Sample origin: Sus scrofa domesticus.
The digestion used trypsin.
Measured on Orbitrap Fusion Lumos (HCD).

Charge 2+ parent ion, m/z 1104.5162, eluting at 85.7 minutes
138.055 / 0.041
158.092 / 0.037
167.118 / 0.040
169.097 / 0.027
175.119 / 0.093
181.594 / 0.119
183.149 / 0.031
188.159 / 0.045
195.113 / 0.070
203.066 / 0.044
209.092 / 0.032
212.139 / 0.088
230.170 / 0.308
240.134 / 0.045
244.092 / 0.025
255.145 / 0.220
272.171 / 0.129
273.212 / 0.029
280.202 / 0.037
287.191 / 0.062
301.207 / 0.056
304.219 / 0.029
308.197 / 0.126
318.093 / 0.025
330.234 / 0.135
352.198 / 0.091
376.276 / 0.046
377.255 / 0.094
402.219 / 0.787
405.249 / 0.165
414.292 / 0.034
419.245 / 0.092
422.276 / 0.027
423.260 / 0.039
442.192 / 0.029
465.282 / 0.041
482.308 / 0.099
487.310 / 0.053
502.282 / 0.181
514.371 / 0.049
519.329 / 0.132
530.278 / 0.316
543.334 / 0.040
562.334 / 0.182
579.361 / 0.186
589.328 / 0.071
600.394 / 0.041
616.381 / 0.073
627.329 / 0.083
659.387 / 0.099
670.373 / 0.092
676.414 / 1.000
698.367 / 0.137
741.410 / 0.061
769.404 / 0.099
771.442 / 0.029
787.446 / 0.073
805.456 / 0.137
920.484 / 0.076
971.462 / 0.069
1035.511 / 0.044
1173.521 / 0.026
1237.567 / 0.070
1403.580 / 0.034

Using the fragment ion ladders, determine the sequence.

Precursor: m/z 1104.5162; charge: 2+; neutral mass: 2207.018 Da.

With water plus a proton (19.018) as the starting point, the y ladder from the C-terminus reads:
y1 175.119: +156.101 = R
y2 272.171: +97.052 = P
y4 482.308: +210.137 = a mass that would fit L/I + P
y5 579.361: +97.053 = P
y6 676.414: +97.053 = P
y7 805.456: +129.042 = E
y8 920.484: +115.028 = D
y9 1035.511: +115.027 = D
y11 1237.567: +202.056 = a mass that would fit D + S
End of the y ladder to MH+: 970.46 = a stretch that the mass alone does not identify

Stepping through the b ions from the N-terminus, beginning from a proton (1.007):
b1 287.191: +286.184 = G with the terminal +229.16
b2 402.219: +115.028 = D
b3 530.278: +128.059 = Q
b4 627.329: +97.051 = P
b5 698.367: +71.038 = A
b6 769.404: +71.037 = A
b8 971.462: +202.058 = a mass that would fit A + M, or D + S
b10 1173.521: +202.059 = a mass that would fit A + M, or D + S
b12 1403.580: +230.059 = tentatively D + D

These singly charged ions give only part of the sequence: [TMT6plex]-GDQPAA[gap 202.058][gap 202.059]DDEPP[gap 210.137]PR.

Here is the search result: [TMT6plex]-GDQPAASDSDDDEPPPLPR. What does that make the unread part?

The gap of 202.058 is SD, calculated 202.059.
The gap of 202.059 is SD, calculated 202.059.
The gap of 210.137 is PL, calculated 210.137.
The whole peptide comes to 2207.018 Da, against 2207.018 measured.

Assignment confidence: 99%
Assigned peaks: y1 at 175.119 | y2 at 272.171 | y4 at 482.308 | y5 at 579.361 | y6 at 676.414 | y7 at 805.456 | y8 at 920.484 | y9 at 1035.511 | y11 at 1237.567 | b1 at 287.191 | b2 at 402.219 | b3 at 530.278 | b4 at 627.329 | b5 at 698.367 | b6 at 769.404 | b8 at 971.462 | b10 at 1173.521 | b12 at 1403.580 | y1-NH3 at 158.092 | y2-NH3 at 255.145 | y4-NH3 at 465.282 | y5-NH3 at 562.334 | y6-NH3 at 659.387 | y7-H2O at 787.446 | a3 at 502.282 | a5 at 670.373 | a6 at 741.410 | int PP-CO at 167.118 | int PA at 169.097 | int PP at 195.113 | int SD at 203.066 | int PAA at 240.134 | int DQ at 244.092 | int PPL at 308.197 | int DSD at 318.093 | int PPPL at 405.249 | int PAASD at 442.192 | intact tag at 230.170